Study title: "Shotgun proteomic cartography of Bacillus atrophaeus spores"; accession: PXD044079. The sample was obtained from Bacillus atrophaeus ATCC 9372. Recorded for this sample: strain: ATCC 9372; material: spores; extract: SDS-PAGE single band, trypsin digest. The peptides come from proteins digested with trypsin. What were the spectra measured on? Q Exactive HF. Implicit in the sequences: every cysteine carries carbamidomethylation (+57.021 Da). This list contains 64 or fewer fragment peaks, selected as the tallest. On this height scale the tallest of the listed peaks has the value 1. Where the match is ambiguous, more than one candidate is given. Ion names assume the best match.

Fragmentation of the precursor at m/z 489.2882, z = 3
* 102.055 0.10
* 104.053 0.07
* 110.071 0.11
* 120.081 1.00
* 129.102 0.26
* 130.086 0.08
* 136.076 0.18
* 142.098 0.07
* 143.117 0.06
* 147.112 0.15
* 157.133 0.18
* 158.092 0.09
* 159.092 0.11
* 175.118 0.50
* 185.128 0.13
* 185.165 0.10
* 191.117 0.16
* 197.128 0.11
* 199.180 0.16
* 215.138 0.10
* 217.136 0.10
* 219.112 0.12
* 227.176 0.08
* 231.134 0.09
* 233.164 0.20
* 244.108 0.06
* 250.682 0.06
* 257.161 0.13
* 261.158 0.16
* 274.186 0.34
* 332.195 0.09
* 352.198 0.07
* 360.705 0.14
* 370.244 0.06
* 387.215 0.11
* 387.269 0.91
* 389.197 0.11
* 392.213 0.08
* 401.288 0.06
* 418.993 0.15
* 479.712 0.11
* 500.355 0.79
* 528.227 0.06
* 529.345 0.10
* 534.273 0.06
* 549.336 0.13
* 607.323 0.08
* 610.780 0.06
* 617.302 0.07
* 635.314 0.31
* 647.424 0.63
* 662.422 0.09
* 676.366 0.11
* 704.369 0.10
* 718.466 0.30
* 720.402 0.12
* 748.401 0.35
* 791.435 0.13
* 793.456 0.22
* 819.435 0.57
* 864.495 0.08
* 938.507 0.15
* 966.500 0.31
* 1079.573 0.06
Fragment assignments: y1+ +R = 175.12; y2+ +V = 274.19; y3+ +I = 387.27; y4+ +L = 500.36; y4++ = 250.68; y5+ +F = 647.42; y6+ +A = 718.47; b4+ = 534.27; b5+ +T = 635.31; b6+ +L = 748.40; b7+ +A = 819.44; b8+ +F = 966.50; b9+ +L = 1079.57; y1-NH3+ = 158.09; y2-NH3+ = 257.16; y3-NH3+ = 370.24; b3-H2O+ = 387.22; b5-H2O+ = 617.30; a5+ = 607.32; a6+ = 720.40; a8+ = 938.51; int. LA-CO = 157.13; int. LA = 185.13; int. AF-CO = 191.12; int. TL-H2O = 197.13; int. LI-CO = 199.18; int. TL = 215.14; int. AF = 219.11; int. LI = 227.18; int. FL-CO = 233.16; int. FL = 261.16; int. LAF = 332.20; immonium E = 102.06; immonium F = 120.08
Candidate: TFRETLAFLIVR
ID confidence: 0.99
PTMs: none
Elemental formula: C69H112N18O17
Monoisotopic mass: 1464.8453 Da
Mass error: -1.7 ppm
Source protein: CotJC protein (BATR1942_10415, A0ABM5LYM1)
Position in protein: 170-181
Species: Bacillus atrophaeus
Precursor neutral mass: 1464.843 Da
Order not fixed by the main ion series: T1-E4